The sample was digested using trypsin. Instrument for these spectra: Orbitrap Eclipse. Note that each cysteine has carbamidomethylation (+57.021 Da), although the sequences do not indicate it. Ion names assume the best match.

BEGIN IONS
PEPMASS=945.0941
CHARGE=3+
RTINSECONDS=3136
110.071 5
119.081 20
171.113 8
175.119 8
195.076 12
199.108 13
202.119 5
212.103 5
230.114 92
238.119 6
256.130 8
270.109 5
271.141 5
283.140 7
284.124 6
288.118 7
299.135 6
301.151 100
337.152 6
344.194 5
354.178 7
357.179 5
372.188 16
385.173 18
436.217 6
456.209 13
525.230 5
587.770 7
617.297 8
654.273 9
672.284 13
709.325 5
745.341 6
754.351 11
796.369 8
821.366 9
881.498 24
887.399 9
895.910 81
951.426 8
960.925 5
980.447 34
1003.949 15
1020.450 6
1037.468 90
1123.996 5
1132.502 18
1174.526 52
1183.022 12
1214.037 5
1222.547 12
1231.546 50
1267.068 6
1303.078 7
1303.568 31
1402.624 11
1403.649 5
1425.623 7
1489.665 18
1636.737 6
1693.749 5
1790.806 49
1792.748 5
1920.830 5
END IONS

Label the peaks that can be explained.
  175.12 y1
  436.22 y4
  709.33 y6
  796.37 y7
  980.45 y9
  1037.47 y10
  1174.53 y11
  587.77 y11^2
  1303.57 y12
  1402.62 y13
  1489.67 y14
  745.34 y14^2
  1636.74 y15
  1693.75 y16
  1790.81 y17
  895.91 y17^2
  1003.95 y19^2
  1132.50 y22^2
  1183.02 y23^2
  1231.55 y24^2
  1267.07 y25^2
  230.11 b2
  301.15 b3
  372.19 b4
  1020.45 y10-NH3
  887.40 y17-NH3^2
  951.43 y18-H2O^2
  1124.00 y22-NH3^2
  1222.55 y24-H2O^2
  212.10 b2-H2O
  283.14 b3-H2O
  284.12 b3-NH3
  354.18 b4-H2O
  202.12 a2
  344.19 a4
  171.11 PT-CO internal
  199.11 PT internal
  238.12 PTG-H2O internal
  256.13 PTG internal
  270.11 TGE-H2O internal
  271.14 QAA internal
  288.12 TGE internal
  385.17 PTGE internal
  456.21 PTGEA internal
  617.30 PGFSVE internal
  110.07 immonium H

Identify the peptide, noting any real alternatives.
TQAAPTGEASEPGFSVEHGPSSCLSSSR (0.99)